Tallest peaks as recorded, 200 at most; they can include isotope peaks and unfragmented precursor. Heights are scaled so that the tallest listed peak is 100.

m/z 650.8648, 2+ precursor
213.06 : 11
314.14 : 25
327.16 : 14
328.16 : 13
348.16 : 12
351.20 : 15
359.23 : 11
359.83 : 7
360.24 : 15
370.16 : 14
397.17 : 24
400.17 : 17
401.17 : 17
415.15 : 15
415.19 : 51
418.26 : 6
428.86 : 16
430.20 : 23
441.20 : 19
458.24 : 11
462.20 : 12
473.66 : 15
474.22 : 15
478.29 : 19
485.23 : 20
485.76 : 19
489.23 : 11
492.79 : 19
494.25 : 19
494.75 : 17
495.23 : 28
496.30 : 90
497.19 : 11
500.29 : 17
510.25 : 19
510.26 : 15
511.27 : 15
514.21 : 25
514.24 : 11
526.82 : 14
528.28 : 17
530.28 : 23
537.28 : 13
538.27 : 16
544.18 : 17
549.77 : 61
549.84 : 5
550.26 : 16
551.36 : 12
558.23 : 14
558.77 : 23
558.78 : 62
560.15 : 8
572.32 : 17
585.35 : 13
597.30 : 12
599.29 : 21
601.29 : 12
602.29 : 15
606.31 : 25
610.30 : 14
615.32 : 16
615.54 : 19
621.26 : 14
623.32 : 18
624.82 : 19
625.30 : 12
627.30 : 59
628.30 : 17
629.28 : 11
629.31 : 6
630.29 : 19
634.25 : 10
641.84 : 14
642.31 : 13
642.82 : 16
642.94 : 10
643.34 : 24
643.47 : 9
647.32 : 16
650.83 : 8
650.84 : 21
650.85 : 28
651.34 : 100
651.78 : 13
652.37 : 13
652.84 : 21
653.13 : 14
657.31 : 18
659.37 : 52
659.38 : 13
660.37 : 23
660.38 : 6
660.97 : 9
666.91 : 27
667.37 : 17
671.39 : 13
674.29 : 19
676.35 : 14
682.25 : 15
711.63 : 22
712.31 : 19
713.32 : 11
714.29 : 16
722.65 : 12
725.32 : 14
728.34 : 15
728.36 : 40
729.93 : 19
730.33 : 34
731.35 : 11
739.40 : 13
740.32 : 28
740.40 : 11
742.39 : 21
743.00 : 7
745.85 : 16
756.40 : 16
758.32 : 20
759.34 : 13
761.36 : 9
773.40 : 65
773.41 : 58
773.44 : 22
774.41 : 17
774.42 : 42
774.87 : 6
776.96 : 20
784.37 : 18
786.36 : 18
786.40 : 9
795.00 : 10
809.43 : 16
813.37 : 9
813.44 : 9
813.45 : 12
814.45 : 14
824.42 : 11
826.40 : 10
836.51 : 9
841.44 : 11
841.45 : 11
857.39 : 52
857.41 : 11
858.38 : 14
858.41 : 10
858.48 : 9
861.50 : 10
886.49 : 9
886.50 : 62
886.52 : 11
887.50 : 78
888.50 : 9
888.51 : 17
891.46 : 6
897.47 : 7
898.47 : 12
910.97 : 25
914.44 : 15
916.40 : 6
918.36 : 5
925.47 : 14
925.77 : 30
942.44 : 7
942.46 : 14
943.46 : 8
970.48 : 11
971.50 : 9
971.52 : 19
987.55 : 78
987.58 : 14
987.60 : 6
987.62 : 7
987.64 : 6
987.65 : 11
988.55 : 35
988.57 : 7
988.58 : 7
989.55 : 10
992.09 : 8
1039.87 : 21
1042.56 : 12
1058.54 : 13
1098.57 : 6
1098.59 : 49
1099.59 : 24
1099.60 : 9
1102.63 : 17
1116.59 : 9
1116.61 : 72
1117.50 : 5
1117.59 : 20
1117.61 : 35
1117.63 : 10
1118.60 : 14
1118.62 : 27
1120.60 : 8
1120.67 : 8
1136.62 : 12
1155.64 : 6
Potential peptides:
  ALETLNYHVIK (prob. 0.99)
Formula: C60H97N15O17; Precursor mass error: -2.8 ppm; Matched intensity: 20%; Cleavages seen: 7 of 10; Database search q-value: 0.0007; From protein: Polyadenylate-binding protein (PABP1D, A0AA51UD16); Order not fixed by the main ion series: A1-L2, V9-K11
Annotated peaks:
314.14 b3
359.23 y3
397.17 b4-18
415.19 b4
478.29 y4-18
496.30 y4
497.19 y4+i
510.25 b5-18
528.28 b5
549.84 y9-18^2
558.78 y9^2
625.30 b6-17
641.84 precursor-18^2
659.37 y5
773.40 y6
886.50 y7
942.46 b8
943.46 b8+i
987.55 y8
1098.57 y9-18
1116.61 y9
1117.50 y9+i
1136.62 b10-18

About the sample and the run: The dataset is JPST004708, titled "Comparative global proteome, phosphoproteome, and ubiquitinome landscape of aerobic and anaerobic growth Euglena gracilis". The sample derives from Euglena gracilis. Experimental condition: strain: NIES-48; material: cells; treatment: anaerobic (sealed, dark, no shaking, 2 days); medium: nitrogen-free modified Cramer-Myers medium pH 3.5; extract: K-epsilon-GG ubiquitin remnant peptide enrichment; method: timsTOF HT, 60 min gradient, DDA. Enzyme: trypsin. Fragments were measured at unit resolution, so match them within 0.5 m/z.